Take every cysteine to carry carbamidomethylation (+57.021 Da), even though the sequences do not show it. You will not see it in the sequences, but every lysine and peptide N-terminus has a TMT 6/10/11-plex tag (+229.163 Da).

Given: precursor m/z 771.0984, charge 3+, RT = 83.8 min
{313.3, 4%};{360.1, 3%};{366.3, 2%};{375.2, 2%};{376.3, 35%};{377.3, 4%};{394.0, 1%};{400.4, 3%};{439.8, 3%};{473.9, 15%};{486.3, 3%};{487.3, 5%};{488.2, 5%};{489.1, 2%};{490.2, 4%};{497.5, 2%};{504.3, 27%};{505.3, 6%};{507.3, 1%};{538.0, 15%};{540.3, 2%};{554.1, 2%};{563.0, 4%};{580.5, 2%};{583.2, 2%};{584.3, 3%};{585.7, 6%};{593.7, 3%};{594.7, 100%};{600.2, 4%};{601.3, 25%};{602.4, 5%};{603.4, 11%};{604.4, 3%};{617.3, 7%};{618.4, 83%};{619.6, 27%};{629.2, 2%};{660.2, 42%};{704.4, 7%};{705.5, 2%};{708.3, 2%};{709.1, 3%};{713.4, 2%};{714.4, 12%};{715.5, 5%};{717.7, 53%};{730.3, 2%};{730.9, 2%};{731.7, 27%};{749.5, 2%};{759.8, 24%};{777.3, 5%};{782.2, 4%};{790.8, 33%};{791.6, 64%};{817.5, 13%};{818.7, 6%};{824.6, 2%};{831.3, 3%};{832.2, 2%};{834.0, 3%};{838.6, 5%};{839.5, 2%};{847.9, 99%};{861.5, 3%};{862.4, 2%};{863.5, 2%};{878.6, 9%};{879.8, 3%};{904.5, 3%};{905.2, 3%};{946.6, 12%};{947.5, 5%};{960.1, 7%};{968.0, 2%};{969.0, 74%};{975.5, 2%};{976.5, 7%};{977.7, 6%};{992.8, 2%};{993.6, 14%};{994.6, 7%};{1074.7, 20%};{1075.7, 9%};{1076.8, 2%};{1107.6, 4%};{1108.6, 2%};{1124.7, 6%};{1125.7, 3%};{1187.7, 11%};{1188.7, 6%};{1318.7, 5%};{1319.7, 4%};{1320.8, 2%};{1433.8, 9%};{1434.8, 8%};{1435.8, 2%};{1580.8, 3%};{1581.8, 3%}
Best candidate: PYLTLEQLMDFINQK 99%
Mods: only the fixed ones; Precursor mass error: +1.5 ppm; Explained intensity: 69%; From protein: 1-phosphatidylinositol 4,5-bisphosphate phosphodiesterase beta-3 (PLCB3, Q01970)
Peak assignments:
y_1	376.3
y_2	504.3
y_3	618.4
y_5	878.6
y_5^2+	439.8
y_6	993.6
y_7	1124.7
y_7^2+	563.0
b_2	490.2
b_3	603.4
b_4	704.4
b_5	817.5
b_6	946.6
b_6^2+	473.9
b_7	1074.7
b_7^2+	538.0
b_8	1187.7
b_8^2+	594.7
b_9	1318.7
b_9^2+	660.2
b_10	1433.8
b_10^2+	717.7
b_11	1580.8
b_11^2+	790.8
b_12^2+	847.9
b_13^2+	904.5
y_2-H2O	486.3
y_2-NH3	487.3
y_3-NH3	601.3
y_4-NH3	714.4
y_5-NH3	861.5
y_6-NH3	976.5
y_7-NH3	1107.6
y_1 isotope	377.3
y_2 isotope	505.3
y_3-NH3 isotope	602.4
b_3 isotope	604.4
b_4 isotope	705.5
y_4-NH3 isotope	715.5
b_5 isotope	818.7
y_5-NH3 isotope	862.4
b_6 isotope	947.5
y_6 isotope	994.6
b_7 isotope	1075.7
y_7-NH3 isotope	1108.6
y_7 isotope	1125.7
b_8 isotope	1188.7
b_9 isotope	1319.7
b_10 isotope	1434.8
b_11 isotope	1581.8

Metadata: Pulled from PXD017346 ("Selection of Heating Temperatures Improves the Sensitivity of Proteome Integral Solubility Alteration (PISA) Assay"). The sample analysed here came from Homo sapiens. Sample details: material: cell line lysate. The digestion used trypsin. Fragmentation: CID; instrument: Orbitrap Fusion. Low-resolution MS/MS; allow 0.5 m/z on fragment masses.